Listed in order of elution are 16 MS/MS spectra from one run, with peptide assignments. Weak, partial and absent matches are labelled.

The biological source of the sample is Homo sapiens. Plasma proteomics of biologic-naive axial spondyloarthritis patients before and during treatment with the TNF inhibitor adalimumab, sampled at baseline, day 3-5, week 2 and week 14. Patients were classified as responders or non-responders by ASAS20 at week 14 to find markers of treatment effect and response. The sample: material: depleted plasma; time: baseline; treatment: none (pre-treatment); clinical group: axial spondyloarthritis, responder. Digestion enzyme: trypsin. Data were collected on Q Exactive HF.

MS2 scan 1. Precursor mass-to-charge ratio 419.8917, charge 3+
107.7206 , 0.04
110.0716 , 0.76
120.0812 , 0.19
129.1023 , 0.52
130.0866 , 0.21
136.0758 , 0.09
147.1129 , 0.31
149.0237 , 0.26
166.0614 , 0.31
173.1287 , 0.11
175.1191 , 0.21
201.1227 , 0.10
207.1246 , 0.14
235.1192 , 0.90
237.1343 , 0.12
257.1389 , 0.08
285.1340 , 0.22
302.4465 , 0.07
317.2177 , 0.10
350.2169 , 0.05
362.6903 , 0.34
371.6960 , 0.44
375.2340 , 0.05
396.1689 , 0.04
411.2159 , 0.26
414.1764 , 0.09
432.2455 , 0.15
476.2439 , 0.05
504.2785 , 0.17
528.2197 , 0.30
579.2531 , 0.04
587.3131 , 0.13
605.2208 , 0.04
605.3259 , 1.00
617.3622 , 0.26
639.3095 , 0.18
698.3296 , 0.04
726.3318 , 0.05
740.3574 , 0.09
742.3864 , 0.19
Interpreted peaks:
- 147.1129: y1 +K
- 317.2177: y3 +GL
- 432.2455: y4 +D
- 617.3622: y6 +GK
- 285.1340: b2 +HF
- 414.1764: b3 +Q[+0.9840]
- 528.2197: b4 +N
- 698.3296: b6 +LG
- 129.1023: y1-H2O
- 130.0866: y1-NH3
- 396.1689: b3-H2O
- 257.1389: a2
- 110.0716: H immonium
- 120.0812: F immonium
What it could be:
  HFQ[+0.9840]NLGKDGLK | probable

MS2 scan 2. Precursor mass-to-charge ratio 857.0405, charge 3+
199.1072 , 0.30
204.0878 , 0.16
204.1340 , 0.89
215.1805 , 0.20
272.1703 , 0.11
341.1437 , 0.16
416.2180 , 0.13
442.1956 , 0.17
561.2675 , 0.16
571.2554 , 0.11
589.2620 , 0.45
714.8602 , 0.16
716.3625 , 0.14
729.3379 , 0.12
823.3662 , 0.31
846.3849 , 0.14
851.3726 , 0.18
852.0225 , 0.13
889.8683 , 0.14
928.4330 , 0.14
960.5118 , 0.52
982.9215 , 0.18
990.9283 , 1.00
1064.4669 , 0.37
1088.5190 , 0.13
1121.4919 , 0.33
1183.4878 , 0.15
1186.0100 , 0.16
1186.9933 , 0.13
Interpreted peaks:
- 204.1340: y2 +GK
- 416.2180: y4 +PD
- 846.3849: y7 +C[+57.0215]RN
- 990.9283: y16²⁺
- 1064.4669: y17²⁺ +F
- 1121.4919: y18²⁺ +N
- 1186.0100: y19²⁺ +E
- 199.1072: b2 +TP
- 442.1956: b4 +EN
- 589.2620: b5 +F
- 1183.4878: b19²⁺
- 571.2554: b5-H2O
- 561.2675: a5
- 851.3726: p-NH3³⁺
- 341.1437: int PEN
What it could be:
  TPENFPC[+57.0215]KN[+0.9840]LDENYC[+57.0215]RNPDGK | uncertain
  TPENFPC[+57.0215]KNLDENYC[+57.0215]RN[+0.9840]PDGK | outside chance
  TPENFPC[+57.0215]KNLDEN[+0.9840]YC[+57.0215]RNPDGK | outside chance
Localization is not certain.

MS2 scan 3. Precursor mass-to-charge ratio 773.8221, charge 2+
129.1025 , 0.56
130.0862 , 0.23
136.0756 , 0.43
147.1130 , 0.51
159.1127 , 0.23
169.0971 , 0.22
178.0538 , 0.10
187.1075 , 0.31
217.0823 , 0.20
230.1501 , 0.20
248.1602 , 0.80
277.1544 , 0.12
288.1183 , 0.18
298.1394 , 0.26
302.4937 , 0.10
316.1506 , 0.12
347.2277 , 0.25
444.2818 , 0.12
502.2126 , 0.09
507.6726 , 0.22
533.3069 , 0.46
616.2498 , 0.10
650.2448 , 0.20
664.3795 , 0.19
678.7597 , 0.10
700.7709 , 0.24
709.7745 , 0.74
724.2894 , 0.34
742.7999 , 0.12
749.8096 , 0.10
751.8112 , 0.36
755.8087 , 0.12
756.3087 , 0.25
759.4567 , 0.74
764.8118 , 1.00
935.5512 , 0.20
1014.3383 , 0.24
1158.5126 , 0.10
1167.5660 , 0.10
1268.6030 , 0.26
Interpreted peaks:
- 147.1130: y1 +K
- 248.1602: y2 +T
- 347.2277: y3 +V
- 533.3069: y4 +W
- 616.2498: y11²⁺
- 724.2894: y13²⁺ +SE
- 187.1075: b2 +VS
- 316.1506: b3 +E
- 502.2126: b5 +AD
- 1014.3383: b10
- 129.1025: y1-H2O
- 130.0862: y1-NH3
- 230.1501: y2-H2O
- 169.0971: b2-H2O
- 298.1394: b3-H2O
- 159.1127: a2
- 764.8118: p-H2O²⁺
- 217.0823: int SE
- 288.1183: int SEA
What it could be:
  VSEADSSNADWVTK and a calcium ion in place of two protons (+37.947 Da), position not fixed by the fragments | probable

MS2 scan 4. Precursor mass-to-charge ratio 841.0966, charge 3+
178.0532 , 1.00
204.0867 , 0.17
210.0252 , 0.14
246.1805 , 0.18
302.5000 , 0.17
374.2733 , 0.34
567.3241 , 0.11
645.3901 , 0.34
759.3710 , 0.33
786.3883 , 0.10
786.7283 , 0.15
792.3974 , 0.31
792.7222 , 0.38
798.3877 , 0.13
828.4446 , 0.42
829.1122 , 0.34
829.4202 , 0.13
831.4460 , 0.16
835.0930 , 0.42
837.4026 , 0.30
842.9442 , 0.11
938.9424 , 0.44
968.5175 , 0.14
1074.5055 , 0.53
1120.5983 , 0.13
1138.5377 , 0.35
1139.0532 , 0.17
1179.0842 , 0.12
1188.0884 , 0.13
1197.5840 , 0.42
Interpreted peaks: nothing assigned
What it could be: unidentified

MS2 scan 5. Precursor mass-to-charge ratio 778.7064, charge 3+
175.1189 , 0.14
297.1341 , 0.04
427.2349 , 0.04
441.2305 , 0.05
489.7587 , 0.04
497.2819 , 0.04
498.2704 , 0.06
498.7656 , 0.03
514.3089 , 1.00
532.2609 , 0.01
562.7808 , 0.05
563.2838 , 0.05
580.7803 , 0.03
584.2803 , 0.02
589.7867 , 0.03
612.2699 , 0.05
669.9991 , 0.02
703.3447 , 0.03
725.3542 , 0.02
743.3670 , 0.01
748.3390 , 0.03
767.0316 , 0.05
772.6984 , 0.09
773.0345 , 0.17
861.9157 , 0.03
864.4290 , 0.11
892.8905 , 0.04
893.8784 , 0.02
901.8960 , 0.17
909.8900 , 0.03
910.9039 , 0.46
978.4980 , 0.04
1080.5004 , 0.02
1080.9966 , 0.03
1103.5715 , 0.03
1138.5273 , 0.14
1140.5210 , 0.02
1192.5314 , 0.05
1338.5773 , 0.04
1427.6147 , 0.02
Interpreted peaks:
- 175.1189: y1 +R
- 514.3089: y4 +PNK
- 1138.5273: y9
- 861.9157: y13²⁺
- 669.9991: y15³⁺ +RE
- 612.2699: b5
- 725.3542: b6 +L
- 441.2305: b7²⁺ +R
- 978.4980: b8 +P
- 489.7587: b8²⁺
- 910.9039: b14²⁺
- 1080.5004: b17²⁺ +PNK
- 497.2819: y4-NH3
- 864.4290: b7-NH3
- 589.7867: b9-H2O²⁺
- 1338.5773: b10-H2O
- 901.8960: b14-H2O²⁺
- 584.2803: a5
- 772.6984: p-H2O³⁺
- 773.0345: p-NH3³⁺
- 1080.9966: b17²⁺+i
What it could be:
  NPDRELRPW[+31.9898]C[+57.0215]FTTDPNKR | uncertain

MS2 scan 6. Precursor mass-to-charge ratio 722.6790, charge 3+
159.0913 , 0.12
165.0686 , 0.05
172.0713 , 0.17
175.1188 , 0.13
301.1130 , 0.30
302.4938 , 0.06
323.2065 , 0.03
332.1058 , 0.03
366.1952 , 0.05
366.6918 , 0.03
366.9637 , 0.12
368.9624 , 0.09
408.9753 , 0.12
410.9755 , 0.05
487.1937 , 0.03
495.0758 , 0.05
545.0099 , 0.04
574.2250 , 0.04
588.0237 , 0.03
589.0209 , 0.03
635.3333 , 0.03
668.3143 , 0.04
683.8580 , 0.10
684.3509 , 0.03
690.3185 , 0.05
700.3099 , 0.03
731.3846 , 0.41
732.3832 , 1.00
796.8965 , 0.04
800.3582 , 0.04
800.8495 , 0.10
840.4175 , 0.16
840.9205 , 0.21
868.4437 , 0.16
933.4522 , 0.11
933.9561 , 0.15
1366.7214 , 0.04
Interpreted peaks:
- 175.1188: y1 +R
- 731.3846: y6
- 366.1952: y6²⁺
- 868.4437: y7 +H
- 635.3333: y10²⁺ +KC[+57.0215]L
- 1366.7214: y11 +P
- 683.8580: y11²⁺
- 732.3832: y12²⁺ +P
- 796.8965: y13²⁺ +E
- 840.4175: y14²⁺ +S
- 933.4522: y15²⁺ +W
- 172.0713: b2 +NG
- 301.1130: b3 +Q[+0.9840]
- 487.1937: b4 +W
- 574.2250: b5 +S
- 323.2065: int PPK
- 159.0913: W immonium
- 840.9205: y14²⁺+i
- 933.9561: y15²⁺+i
What it could be:
  NGQ[+0.9840]WSEPPKC[+57.0215]LHPC[+57.0215]VISR | uncertain
  N[+0.9840]GQWSEPPKC[+57.0215]LHPC[+57.0215]VISR | outside chance
Localization is not certain.

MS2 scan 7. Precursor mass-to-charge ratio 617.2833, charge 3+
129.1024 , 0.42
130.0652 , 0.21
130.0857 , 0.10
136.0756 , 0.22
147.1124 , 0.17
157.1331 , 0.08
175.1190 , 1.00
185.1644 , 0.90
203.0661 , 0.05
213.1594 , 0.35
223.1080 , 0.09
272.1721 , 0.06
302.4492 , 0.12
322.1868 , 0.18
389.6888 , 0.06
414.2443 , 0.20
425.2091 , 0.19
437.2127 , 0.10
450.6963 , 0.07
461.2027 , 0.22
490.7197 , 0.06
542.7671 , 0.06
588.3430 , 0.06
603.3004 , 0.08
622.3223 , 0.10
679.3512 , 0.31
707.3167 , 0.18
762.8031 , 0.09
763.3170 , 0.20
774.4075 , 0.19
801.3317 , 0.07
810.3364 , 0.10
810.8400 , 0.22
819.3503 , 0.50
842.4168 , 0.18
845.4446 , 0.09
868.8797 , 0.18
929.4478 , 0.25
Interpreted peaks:
- 175.1190: y1 +R
- 437.2127: y3 +FD
- 622.3223: y5 +GK
- 679.3512: y6 +G
- 842.4168: y7 +Y
- 929.4478: y8 +S
- 762.8031: y13²⁺
- 819.3503: y14²⁺ +L
- 868.8797: y15²⁺ +V
- 213.1594: b2 +IV
- 707.3167: b13²⁺
- 810.3364: y14-H2O²⁺
- 810.8400: y14-NH3²⁺
- 185.1644: a2
- 203.0661: int DS
- 136.0756: Y immonium
What it could be:
  IVLGQEQDSYGGKFDR and a calcium ion in place of two protons (+37.947 Da), position not fixed by the fragments | probable

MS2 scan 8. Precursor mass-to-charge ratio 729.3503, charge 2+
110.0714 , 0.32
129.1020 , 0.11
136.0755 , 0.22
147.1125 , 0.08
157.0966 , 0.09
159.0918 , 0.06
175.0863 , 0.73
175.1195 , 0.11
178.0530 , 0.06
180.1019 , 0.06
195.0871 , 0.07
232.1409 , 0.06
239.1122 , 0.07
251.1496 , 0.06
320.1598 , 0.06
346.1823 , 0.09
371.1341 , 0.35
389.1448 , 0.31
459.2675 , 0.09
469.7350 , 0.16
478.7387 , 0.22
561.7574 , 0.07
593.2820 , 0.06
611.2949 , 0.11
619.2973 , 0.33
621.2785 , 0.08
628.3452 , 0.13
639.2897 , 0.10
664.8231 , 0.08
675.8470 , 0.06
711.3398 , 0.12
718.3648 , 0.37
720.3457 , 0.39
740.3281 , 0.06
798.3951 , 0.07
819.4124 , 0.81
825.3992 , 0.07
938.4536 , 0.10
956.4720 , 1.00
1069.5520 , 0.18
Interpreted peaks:
- 175.1195: y1 +R
- 232.1409: y2 +G
- 346.1823: y3 +N
- 459.2675: y4 +I
- 619.2973: y5 +C[+57.0215]
- 718.3648: y6 +V
- 819.4124: y7 +T
- 956.4720: y8 +H
- 478.7387: y8²⁺
- 1069.5520: y9 +I
- 664.8231: y11²⁺ +GW[+15.9949]
- 389.1448: b3 +EGW[+15.9949]
- 639.2897: b5 +IH
- 740.3281: b6 +T
- 938.4536: y8-H2O
- 469.7350: y8-H2O²⁺
- 371.1341: b3-H2O
- 621.2785: b5-H2O
- 611.2949: a5
- 720.3457: p-H2O²⁺
- 239.1122: int HT
- 251.1496: int IH
- 110.0714: H immonium
- 159.0918: W immonium
What it could be:
  EGW[+15.9949]IHTVC[+57.0215]INGR | favoured

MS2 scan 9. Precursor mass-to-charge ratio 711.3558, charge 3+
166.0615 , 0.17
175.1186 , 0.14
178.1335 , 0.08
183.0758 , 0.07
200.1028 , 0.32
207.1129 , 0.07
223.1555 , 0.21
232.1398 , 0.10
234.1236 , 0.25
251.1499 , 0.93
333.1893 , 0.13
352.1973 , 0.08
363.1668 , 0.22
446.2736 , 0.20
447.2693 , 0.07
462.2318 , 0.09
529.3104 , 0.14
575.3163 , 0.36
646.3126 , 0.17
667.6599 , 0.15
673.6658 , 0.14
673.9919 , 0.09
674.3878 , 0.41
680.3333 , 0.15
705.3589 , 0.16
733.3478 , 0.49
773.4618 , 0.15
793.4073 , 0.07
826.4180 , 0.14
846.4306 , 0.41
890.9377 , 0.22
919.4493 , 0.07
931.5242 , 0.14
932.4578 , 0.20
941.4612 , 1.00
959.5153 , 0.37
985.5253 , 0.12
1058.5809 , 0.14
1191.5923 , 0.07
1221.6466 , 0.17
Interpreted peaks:
- 175.1186: y1 +R
- 232.1398: y2 +G
- 333.1893: y3 +T
- 446.2736: y4 +L
- 575.3163: y5 +E
- 674.3878: y6 +V
- 773.4618: y7 +V
- 931.5242: y9 +GT
- 826.4180: y15²⁺
- 890.9377: y16²⁺ +E
- 941.4612: y17²⁺ +T
- 673.6658: y18³⁺ +H
- 251.1499: b2 +LH
- 352.1973: b3 +T
- 680.3333: b6 +EAQ
- 793.4073: b7 +I
- 932.4578: y17-H2O²⁺
- 223.1555: a2
- 705.3589: p-H2O³⁺
- 200.1028: int AQ
What it could be:
  LHTEAQIQEEGTVVELTGR + a sodium ion in place of a proton (+21.982 Da) (site open) | probable

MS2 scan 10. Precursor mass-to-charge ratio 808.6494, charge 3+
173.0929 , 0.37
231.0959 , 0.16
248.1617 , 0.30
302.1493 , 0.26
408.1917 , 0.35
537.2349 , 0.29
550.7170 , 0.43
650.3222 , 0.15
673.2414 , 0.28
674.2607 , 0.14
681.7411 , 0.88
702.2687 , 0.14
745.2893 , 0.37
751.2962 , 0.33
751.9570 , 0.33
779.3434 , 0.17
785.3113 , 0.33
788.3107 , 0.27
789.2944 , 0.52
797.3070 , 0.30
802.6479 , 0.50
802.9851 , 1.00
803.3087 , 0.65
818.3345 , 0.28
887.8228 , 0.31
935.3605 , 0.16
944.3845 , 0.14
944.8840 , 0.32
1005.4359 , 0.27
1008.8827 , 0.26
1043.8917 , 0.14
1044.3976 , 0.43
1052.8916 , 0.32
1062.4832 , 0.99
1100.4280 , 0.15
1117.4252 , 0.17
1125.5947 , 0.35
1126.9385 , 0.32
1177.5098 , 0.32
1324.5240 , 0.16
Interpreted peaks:
- 248.1617: y2 +TK
- 408.1917: y3 +C[+57.0215]
- 537.2349: y4 +E
- 650.3222: y5 +I
- 1005.4359: y8 +PEE
- 1062.4832: y9 +G
- 818.3345: y14²⁺
- 944.3845: y16²⁺ +HD
- 1052.8916: y18²⁺ +GC[+57.0215]
- 702.2687: y18³⁺
- 751.2962: y19³⁺ +F
- 173.0929: b2 +AT
- 674.2607: b6
- 789.2944: b7 +D
- 681.7411: b12²⁺
- 887.8228: b16²⁺
- 1008.8827: b18²⁺ +IE
- 1043.8917: y18-H2O²⁺
- 1044.3976: y18-NH3²⁺
- 1117.4252: y19-H2O²⁺
- 302.1493: b3-H2O
- 935.3605: b17-H2O²⁺
- 802.6479: p-H2O³⁺
- 802.9851: p-NH3³⁺
What it could be:
  ATFGC[+57.0215]HDGYSLDGPEEIEC[+57.0215]TK plus a calcium ion in place of two protons (+37.947 Da), site not determined | probable

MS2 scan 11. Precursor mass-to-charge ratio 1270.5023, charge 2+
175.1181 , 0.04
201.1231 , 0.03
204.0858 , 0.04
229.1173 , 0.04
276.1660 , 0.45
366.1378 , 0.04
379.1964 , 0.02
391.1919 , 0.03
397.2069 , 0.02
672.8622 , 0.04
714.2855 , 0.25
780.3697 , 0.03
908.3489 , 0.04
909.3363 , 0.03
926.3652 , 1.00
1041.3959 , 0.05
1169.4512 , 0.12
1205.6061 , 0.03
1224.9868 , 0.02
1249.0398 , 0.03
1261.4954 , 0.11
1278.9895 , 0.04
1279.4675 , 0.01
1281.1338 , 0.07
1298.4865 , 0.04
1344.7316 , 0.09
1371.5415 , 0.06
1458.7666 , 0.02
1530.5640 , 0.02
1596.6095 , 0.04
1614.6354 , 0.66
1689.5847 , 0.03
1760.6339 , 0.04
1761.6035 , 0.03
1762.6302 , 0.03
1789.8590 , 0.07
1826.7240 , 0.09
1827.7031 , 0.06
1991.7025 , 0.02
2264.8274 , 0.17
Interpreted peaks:
- 175.1181: y1 +R
- 276.1660: y2 +T
- 391.1919: y3 +D
- 714.2855: y5 +C[+57.0215]Y
- 926.3652: y7 +PD
- 1041.3959: y8 +D
- 1169.4512: y10 +GA
- 1298.4865: y11 +E
- 1689.5847: y14 +C[+57.0215]C[+57.0215]A
- 1760.6339: y15 +A
- 780.3697: b7
- 1371.5415: b12
- 1614.6354: b15 +GAD
- 1826.7240: b17 +PD
- 2264.8274: b20 +C[+57.0215]YD
- 908.3489: y7-H2O
- 909.3363: y7-NH3
- 1596.6095: b15-H2O
- 1261.4954: p-H2O²⁺
- 201.1231: int SL
What it could be:
  EVVSLTEAC[+57.0215]C[+57.0215]AEGADPDC[+57.0215]YDTR plus a sodium ion in place of a proton (+21.982 Da), site not determined | uncertain

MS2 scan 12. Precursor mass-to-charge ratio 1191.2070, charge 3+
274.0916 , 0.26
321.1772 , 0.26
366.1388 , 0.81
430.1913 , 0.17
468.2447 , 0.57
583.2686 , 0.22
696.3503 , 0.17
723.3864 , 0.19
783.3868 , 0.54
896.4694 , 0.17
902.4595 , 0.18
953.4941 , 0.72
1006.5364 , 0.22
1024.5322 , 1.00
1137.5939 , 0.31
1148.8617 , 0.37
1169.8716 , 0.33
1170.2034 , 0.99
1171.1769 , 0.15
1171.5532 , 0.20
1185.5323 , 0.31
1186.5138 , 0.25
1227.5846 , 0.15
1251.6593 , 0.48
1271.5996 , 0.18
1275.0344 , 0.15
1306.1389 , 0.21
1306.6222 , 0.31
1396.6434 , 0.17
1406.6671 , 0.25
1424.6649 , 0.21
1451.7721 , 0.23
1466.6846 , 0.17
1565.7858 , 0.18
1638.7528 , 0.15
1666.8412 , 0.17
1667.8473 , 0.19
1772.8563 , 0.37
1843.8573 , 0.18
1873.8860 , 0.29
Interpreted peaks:
- 321.1772: y3 +SSK
- 468.2447: y4 +F
- 583.2686: y5 +D
- 696.3503: y6 +L
- 783.3868: y7 +S
- 896.4694: y8 +L
- 953.4941: y9 +G
- 1024.5322: y10 +A
- 1137.5939: y11 +I
- 1251.6593: y12 +N
- 1451.7721: y14 +SL
- 1565.7858: y15 +N
- 1666.8412: y16 +T
- 902.4595: y17²⁺ +H
- 1424.6649: y26²⁺
- 430.1913: b4
- 1006.5364: y10-H2O
- 1169.8716: p-CH4SO³⁺
- 1185.5323: p-NH3³⁺
- 1170.2034: p-CH4SO³⁺+i
- 1667.8473: y16+i
What it could be:
  LSNDMM[+31.9898]GSYAEM[+15.9949]KFDHTNSLNIAGLSLDFSSK | uncertain
  LSNDM[+31.9898]MGSYAEM[+15.9949]KFDHTNSLNIAGLSLDFSSK | outside chance
  LSNDM[+31.9898]M[+15.9949]GSYAEMKFDHTNSLNIAGLSLDFSSK | outside chance
Localization is not certain.

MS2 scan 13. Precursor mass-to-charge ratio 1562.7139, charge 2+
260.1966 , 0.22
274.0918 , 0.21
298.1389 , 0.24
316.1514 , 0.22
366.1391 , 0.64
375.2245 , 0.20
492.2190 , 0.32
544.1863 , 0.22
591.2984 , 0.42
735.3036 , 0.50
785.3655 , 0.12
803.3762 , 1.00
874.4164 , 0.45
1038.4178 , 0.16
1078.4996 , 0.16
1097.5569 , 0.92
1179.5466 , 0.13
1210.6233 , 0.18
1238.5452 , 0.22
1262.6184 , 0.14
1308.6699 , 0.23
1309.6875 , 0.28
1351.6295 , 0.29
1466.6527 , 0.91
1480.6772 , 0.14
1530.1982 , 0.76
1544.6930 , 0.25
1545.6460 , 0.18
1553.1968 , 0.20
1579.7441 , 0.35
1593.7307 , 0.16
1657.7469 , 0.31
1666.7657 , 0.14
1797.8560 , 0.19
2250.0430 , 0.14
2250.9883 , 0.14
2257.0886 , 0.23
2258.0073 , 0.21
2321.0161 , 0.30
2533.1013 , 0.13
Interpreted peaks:
- 260.1966: y2 +LK
- 375.2245: y3 +D
- 591.2984: y5 +TD
- 803.3762: y7 +PD
- 874.4164: y8 +A
- 1078.4996: y10 +GF
- 1179.5466: y11 +T
- 1657.7469: y15
- 1480.6772: y27²⁺
- 492.2190: b4
- 735.3036: b6 +QD
- 1038.4178: b9 +ATM
- 1238.5452: b11 +SI
- 1351.6295: b12 +L
- 1466.6527: b13 +D
- 1579.7441: b14 +I
- 1666.7657: b15 +S
- 2321.0161: b21
- 2533.1013: b23 +PD
- 785.3655: y7-H2O
- 1530.1982: p-CH4SO²⁺
- 1553.1968: p-H2O²⁺
- 298.1389: int DIS-H2O
- 316.1514: int DIS
- 544.1863: int PDTDD
What it could be:
  YRGDQDATMSILDISMM[+15.9949]TGFAPDTDDLK isolated at M+1 | uncertain
  YRGDQDATMSILDISM[+15.9949]MTGFAPDTDDLK isolated at M+1 | uncertain
Localization is not certain.

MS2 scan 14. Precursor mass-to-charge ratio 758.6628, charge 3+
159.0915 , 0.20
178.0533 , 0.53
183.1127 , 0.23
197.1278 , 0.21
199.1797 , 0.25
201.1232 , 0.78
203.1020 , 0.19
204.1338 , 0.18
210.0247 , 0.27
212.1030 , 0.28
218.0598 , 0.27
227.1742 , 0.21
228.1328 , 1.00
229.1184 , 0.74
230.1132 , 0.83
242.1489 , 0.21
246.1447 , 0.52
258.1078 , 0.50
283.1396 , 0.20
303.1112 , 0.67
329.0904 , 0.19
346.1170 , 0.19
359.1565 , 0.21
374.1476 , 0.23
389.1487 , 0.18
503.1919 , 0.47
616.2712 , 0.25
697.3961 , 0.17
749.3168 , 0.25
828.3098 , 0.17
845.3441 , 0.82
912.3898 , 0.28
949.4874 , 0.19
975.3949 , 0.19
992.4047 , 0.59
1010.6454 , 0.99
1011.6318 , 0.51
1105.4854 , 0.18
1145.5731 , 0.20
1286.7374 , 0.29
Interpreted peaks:
- 246.1447: y2 +QV
- 749.3168: y7
- 912.3898: y8 +Y
- 303.1112: b3 +AAC[+57.0215]
- 374.1476: b4 +A
- 503.1919: b5 +Q[+0.9840]
- 616.2712: b6 +L
- 845.3441: b8 +ND
- 992.4047: b9 +F
- 1105.4854: b10 +L
- 228.1328: y2-H2O
- 229.1184: y2-NH3
- 389.1487: y3-NH3
- 828.3098: b8-NH3
- 975.3949: b9-NH3
- 346.1170: int QGC[+57.0215]
What it could be:
  AAC[+57.0215]AQ[+0.9840]LNDFLQEYGTQGC[+57.0215]QV | secure

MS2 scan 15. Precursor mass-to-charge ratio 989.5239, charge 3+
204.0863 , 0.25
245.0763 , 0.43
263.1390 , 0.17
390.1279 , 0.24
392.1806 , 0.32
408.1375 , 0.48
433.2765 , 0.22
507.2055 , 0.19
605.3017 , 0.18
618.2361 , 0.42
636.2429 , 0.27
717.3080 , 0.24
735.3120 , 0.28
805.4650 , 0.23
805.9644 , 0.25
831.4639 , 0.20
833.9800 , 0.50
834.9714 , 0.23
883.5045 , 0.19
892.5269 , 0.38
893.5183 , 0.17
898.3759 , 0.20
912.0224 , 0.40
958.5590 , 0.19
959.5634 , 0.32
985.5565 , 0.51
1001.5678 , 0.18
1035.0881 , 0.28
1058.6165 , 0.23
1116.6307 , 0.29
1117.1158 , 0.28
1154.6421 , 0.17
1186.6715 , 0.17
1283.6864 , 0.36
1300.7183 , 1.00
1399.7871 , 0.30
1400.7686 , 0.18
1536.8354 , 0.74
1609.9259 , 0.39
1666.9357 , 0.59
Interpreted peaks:
- 433.2765: y4
- 959.5634: y9
- 1058.6165: y10 +V
- 1186.6715: y11 +Q
- 1300.7183: y12 +N
- 1399.7871: y13 +V
- 1609.9259: y15 +PL
- 805.4650: y15²⁺
- 1666.9357: y16 +G
- 833.9800: y16²⁺
- 883.5045: y17²⁺ +V
- 912.0224: y18²⁺ +G
- 985.5565: y19²⁺ +F
- 1035.0881: y20²⁺ +V
- 1116.6307: y21²⁺ +Y
- 245.0763: b2 +ED
- 408.1375: b3 +Y
- 636.2429: b5 +LD
- 735.3120: b6 +V
- 898.3759: b7 +Y
- 1283.6864: y12-NH3
- 390.1279: b3-H2O
- 618.2361: b5-H2O
- 717.3080: b6-H2O
- 263.1390: int VY
- 392.1806: int DYL
- 507.2055: int DYLD
- 805.9644: y15²⁺+i
What it could be:
  EDYLDVYVFGVGPLVNQVN[+0.9840]INALASKK | uncertain
  EDYLDVYVFGVGPLVNQVNIN[+0.9840]ALASKK | outside chance
  EDYLDVYVFGVGPLVNQ[+0.9840]VNINALASKK | outside chance
Localization is not certain.

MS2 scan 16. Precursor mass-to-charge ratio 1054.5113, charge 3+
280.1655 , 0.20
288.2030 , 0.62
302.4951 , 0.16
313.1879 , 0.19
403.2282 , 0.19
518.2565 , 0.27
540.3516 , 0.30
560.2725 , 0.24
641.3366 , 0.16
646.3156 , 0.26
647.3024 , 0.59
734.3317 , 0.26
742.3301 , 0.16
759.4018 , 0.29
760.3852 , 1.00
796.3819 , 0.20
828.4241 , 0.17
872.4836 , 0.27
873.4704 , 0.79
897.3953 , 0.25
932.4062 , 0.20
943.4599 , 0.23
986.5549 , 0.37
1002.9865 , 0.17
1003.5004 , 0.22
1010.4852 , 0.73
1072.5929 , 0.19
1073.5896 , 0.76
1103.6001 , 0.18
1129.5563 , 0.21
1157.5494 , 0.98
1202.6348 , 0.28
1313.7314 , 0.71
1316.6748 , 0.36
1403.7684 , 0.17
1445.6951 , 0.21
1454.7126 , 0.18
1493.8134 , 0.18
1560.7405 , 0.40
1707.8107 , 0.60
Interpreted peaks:
- 288.2030: y2 +IR
- 403.2282: y3 +N[+0.9840]
- 518.2565: y4 +D
- 647.3024: y5 +E
- 760.3852: y6 +L
- 873.4704: y7 +L
- 986.5549: y8 +L
- 1073.5896: y9 +S
- 1202.6348: y10 +E
- 1316.6748: y11 +N
- 1445.6951: y12 +E
- 1560.7405: y13 +D
- 1707.8107: y14 +F
- 1002.9865: y17²⁺ +PTV
- 734.3317: b6
- 897.3953: b7 +Y
- 1010.4852: b8 +L
- 1157.5494: b9 +F
- 1454.7126: b12 +PTV
- 1129.5563: a9
- 560.2725: int PTVFD
What it could be:
  DVDKEFYLFPTVFDENESLLLEDN[+0.9840]IR | secure